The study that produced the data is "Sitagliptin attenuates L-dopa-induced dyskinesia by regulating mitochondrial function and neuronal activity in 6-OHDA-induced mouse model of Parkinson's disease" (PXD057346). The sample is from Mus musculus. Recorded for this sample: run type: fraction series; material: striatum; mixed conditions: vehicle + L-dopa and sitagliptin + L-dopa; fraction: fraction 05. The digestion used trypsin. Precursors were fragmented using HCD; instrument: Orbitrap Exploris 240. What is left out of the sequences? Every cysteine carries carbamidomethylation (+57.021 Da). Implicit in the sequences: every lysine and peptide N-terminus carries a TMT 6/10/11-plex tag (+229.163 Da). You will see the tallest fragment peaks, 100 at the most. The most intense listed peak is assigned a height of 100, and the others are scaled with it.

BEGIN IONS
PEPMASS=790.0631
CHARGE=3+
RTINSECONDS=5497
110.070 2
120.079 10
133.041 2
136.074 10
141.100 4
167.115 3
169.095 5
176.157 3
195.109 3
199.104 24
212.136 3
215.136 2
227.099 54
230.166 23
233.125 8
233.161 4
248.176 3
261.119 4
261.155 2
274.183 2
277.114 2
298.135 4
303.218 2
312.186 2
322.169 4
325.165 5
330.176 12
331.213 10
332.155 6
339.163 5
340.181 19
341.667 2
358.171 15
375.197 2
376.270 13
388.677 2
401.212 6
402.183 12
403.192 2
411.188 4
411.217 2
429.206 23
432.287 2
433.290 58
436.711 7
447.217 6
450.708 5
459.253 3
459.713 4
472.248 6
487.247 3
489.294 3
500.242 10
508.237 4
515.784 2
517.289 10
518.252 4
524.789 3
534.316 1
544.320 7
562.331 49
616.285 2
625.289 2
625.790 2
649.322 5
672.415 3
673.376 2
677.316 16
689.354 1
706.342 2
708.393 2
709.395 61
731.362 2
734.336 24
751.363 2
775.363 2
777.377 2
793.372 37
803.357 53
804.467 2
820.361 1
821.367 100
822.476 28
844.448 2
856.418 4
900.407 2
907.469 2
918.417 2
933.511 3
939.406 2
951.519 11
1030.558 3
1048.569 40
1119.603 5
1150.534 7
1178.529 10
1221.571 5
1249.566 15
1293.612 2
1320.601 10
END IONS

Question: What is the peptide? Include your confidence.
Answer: TWCGSPPYAAPELFEGK - 0.99

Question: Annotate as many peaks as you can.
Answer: 821.367 (b5), 709.395 (y4), 433.290 (y2), 227.099 (PE internal), 803.357 (b5-18), 562.331 (y3), 1048.569 (y7), 793.372 (a5), 822.476 (y5), 734.336 (b4), 199.104 (PE-28 internal), 429.206 (PPYA internal), 230.166 (tag ion), 340.181 (PEL internal), 677.316 (b3), 358.171 (PPY internal), 1249.566 (b9), 376.270 (y1), 951.519 (y6), 517.289 (b2), 136.074 (imm. Y), 1178.529 (b8), 500.242 (PPYAA internal), 1320.601 (b10), 331.213 (b1), 120.079 (imm. F), 233.125 (PY-28 internal), 1150.534 (a8), 544.320 (y3-18), 332.155 (PYA internal), 447.217 (LFEG internal), 1119.603 (y8), 649.322 (a3), 169.095 (AP internal), 1221.571 (a9), 339.163 (GSPP internal), 261.119 (PY internal), 233.161 (LF-28 internal), 298.135 (APE internal), 141.100 (AP-28 internal), 322.169 (PEL-18 internal), 489.294 (a2), 167.115 (PP-28 internal), 195.109 (PP internal), 933.511 (y6-18), 524.789 (y7(2+)), 1030.558 (y7-18), 487.247 (PELF internal), 706.342 (a4), 918.417 (b6), 900.407 (b6-18), 277.114 (FE internal), 261.155 (LF internal), 403.192 (PYAA internal), 616.285 (PELFE internal), 303.218 (a1), 804.467 (y5-18), 411.217 (APEL internal), 515.784 (y7-18(2+)), 133.041 (imm. C(cam))

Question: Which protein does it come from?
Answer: Serine/threonine-protein kinase SIK3 (Sik3, Q6P4S6), residues 221 to 237.